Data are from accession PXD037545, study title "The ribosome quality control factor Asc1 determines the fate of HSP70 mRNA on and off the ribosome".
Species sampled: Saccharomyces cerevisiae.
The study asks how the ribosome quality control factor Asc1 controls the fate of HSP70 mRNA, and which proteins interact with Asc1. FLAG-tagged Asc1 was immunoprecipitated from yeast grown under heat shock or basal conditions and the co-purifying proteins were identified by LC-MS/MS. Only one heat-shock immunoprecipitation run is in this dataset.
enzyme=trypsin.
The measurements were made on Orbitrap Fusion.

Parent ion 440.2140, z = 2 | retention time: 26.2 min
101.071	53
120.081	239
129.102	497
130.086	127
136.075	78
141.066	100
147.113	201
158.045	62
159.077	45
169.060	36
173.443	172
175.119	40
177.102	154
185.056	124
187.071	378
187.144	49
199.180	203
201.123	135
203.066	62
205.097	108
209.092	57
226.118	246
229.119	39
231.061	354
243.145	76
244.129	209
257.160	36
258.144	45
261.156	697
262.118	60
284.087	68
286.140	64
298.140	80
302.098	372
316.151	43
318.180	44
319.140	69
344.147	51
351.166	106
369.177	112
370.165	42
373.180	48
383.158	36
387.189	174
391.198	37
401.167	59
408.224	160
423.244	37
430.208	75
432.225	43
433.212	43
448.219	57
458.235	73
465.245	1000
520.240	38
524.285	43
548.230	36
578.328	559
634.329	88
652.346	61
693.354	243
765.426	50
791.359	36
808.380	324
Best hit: AN[Deamidated]DIGFNK
How sure: 0.99
Could also be: none
Molecular formula: C38H58N10O14
Error: +0.1 ppm
Cleavages seen: 7 of 7
Protein: Small ribosomal subunit protein uS14A (RPS29A, P41057)
Protein positions: 47-54
Species: Saccharomyces cerevisiae
Precursor neutral mass: 878.413 Da
Stretches of unproven order: none
Ions assigned:
120.08 → immonium F
129.10 → y1-18
130.09 → y1-17
147.11 → y1
159.08 → a2
169.06 → b2-18
177.10 → GF-28 internal
187.07 → b2
201.12 → DI-28 internal
203.07 → N[Deamidated]D-28 internal
205.10 → GF internal
229.12 → DI internal
231.06 → N[Deamidated]D internal
243.15 → y2-18
244.13 → y2-17
261.16 → y2
262.12 → FN internal
284.09 → b3-18
286.14 → DIG internal
302.10 → b3
318.18 → IGF internal
319.14 → GFN internal
344.15 → N[Deamidated]DI internal
391.20 → y3-17
401.17 → N[Deamidated]DIG internal
408.22 → y3
432.23 → IGFN internal
448.22 → y4-17
465.25 → y4
578.33 → y5
693.35 → y6
791.36 → y7-17
808.38 → y7